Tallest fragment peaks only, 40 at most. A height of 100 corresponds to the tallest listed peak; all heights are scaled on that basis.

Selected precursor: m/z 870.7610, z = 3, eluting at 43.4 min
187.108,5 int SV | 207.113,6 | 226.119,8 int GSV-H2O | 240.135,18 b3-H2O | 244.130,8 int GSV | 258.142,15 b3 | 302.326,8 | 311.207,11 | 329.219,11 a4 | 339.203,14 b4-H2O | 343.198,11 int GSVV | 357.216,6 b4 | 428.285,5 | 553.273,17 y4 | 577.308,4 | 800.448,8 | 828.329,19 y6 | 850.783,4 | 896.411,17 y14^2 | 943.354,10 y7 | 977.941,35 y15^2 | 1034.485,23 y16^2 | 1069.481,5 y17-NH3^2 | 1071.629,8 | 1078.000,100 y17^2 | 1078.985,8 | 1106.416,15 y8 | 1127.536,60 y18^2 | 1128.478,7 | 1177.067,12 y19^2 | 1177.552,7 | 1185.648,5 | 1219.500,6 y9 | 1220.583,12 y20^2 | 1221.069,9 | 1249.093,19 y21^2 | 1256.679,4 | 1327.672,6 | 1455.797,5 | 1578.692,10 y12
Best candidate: IGSVVSIYGRPVYIYDC[Carbamidomethyl]DNYTR [almost certain]
Modifications: carbamidomethylation on C17
Molecular formula: C117H176N30O36S
Calculated mass: 2609.2584 Da
Error: +1.1 ppm
Bond coverage: 14 of 21
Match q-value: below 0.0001
Taxon: Giardia duodenalis

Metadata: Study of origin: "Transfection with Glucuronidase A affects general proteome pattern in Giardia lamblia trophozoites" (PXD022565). The sample was sourced from Giardia duodenalis assemblage B. Recorded for this sample: strain: WBC6; material: trophozoites; genotype: wild type (untransfected); medium: modified TYI-S-33. The digest was prepared with trypsin. Fragment spectra were generated by HCD and measured on Q Exactive HF.